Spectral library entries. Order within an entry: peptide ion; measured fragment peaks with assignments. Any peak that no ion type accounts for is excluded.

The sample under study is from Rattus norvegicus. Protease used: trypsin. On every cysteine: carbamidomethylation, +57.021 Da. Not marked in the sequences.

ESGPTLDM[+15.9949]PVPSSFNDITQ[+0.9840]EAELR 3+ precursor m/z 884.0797
{120.081, 59} = imm(F)
{157.097, 16} = PS-28 internal
{158.092, 10} = y1-17
{167.082, 12} = PS-18 internal
{169.134, 81} = PV-28 internal
{175.119, 42} = y1
{185.092, 16} = PS internal
{197.129, 8} = PV internal
{199.071, 8} = b2-18
{201.124, 9} = LD-28 internal
{207.113, 13} = SF-28 internal
{229.119, 7} = LD internal
{230.078, 14} = ND internal
{231.098, 11} = TQ[+0.9840] internal
{235.108, 7} = SF internal
{238.119, 10} = GPT-18 internal
{254.113, 25} = PSS-18 internal
{256.129, 7} = GPT internal
{263.070, 21} = DM[+15.9949] internal
{271.176, 8} = y2-17
{272.125, 12} = PSS internal
{288.203, 51} = y2
{376.154, 12} = LDM[+15.9949] internal
{377.144, 10} = FND internal
{417.245, 9} = y3
{427.221, 9} = PTLD internal
{436.183, 26} = SSFN internal
{454.193, 21} = b5-18
{459.192, 7} = DM[+15.9949]PV internal
{488.283, 29} = y4
{533.235, 9} = PSSFN internal
{567.279, 15} = b6-18
{617.326, 35} = y5
{648.263, 36} = PSSFND internal
{682.306, 12} = b7-18
{700.310, 11} = b7
{746.369, 29} = y6
{783.351, 9} = b8-64
{804.388, 9} = y14^2
{829.338, 15} = b8-18
{847.347, 15} = b8
{847.417, 100} = y7
{960.501, 38} = y8
{979.474, 11} = b10-64
{1025.458, 7} = b10-18
{1043.478, 9} = b10
{1075.529, 23} = y9
{1189.569, 24} = y10
{1336.650, 10} = y11
{1423.668, 7} = y12
{1607.757, 37} = y14
Estimated probability: 99%

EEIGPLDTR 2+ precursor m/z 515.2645
{102.055, 15} = a1
{127.087, 9} = GP-28 internal
{155.081, 17} = GP internal
{158.092, 4} = y1-17
{175.119, 15} = y1
{231.097, 34} = a2
{241.081, 15} = b2-18
{259.092, 34} = b2
{259.139, 5} = y2-17
{276.166, 100} = y2
{301.168, 14} = y5^2
{326.170, 10} = PLD internal
{354.165, 4} = b3-18
{374.166, 4} = y3-17
{383.192, 5} = GPLD internal
{391.193, 16} = y3
{504.277, 16} = y4
{601.330, 24} = y5
{641.325, 5} = y6-17
{658.351, 59} = y6
{771.436, 16} = y7
Estimated probability: 99%